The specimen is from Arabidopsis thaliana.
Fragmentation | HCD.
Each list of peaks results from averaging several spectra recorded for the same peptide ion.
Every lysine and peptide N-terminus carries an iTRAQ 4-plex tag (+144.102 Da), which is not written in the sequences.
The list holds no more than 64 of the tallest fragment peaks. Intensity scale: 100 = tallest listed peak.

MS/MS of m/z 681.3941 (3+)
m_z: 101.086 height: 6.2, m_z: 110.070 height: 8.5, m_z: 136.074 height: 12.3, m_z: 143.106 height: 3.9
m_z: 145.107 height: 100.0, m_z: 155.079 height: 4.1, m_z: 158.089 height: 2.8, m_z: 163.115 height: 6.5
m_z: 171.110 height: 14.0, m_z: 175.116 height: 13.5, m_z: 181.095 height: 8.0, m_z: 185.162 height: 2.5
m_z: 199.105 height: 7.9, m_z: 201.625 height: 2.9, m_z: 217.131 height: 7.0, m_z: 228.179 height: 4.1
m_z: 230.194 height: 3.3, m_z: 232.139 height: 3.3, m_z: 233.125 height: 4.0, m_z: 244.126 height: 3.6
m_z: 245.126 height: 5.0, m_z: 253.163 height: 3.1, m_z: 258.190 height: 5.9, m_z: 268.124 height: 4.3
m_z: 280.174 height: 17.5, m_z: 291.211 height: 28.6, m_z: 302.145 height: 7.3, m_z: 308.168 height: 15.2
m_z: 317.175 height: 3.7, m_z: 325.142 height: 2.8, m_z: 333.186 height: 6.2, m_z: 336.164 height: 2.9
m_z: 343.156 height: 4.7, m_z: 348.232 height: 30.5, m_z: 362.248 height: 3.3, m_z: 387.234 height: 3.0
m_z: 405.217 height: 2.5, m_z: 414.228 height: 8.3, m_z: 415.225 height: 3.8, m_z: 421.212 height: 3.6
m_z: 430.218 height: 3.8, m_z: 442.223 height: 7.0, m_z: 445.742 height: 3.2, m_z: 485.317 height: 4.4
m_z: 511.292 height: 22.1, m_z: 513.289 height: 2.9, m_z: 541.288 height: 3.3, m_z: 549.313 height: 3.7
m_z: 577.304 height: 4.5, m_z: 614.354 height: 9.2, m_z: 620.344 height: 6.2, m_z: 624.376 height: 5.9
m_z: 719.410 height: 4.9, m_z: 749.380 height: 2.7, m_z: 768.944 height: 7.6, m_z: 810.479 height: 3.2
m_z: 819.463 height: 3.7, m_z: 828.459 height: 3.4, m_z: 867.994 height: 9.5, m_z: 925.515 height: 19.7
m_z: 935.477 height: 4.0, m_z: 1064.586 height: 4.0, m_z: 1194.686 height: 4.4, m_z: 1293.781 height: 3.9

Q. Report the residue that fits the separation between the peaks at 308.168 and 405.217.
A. A residue mass of 97.053, that of proline (P), matches the observed gap of 97.049.

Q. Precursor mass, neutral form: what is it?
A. Applying (m/z − 1.00728) × 3 yields 2041.160 Da.

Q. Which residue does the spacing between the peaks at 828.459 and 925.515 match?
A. Measured gap 97.056 versus residue mass 97.053: a match to proline (P).

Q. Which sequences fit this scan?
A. YPTSGVVLRPGFIYGK
Posterior probability: 99%

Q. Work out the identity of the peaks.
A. 145.107 (tag ion), 348.232 (y2), 291.211 (y1), 511.292 (y3), 925.515 (y7), 280.174 (a1), 308.168 (b1), 136.074 (Y immonium), 867.994 (y15++), 768.944 (y13++), 302.145 (internal-PGF), 442.223 (internal-PTSGV), 624.376 (y4), 343.156 (internal-PTSG), 1194.686 (y9), 1064.586 (y8-NH3), 415.225 (internal-PGFI), 819.463 (y14++), 244.126 (internal-SGV), 828.459 (y6), 541.288 (internal-PTSGVV), 749.380 (b6), 405.217 (b2)

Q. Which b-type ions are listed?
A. b1, b2 and b6.

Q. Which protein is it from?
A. Uncharacterized protein At1g32220, chloroplastic (At1g32220, Q9FVR6), residues 200 to 215.

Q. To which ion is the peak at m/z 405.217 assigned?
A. The ion observed at m/z 405.217 is b2. It represents the first 2 residues (YP), charge 1+.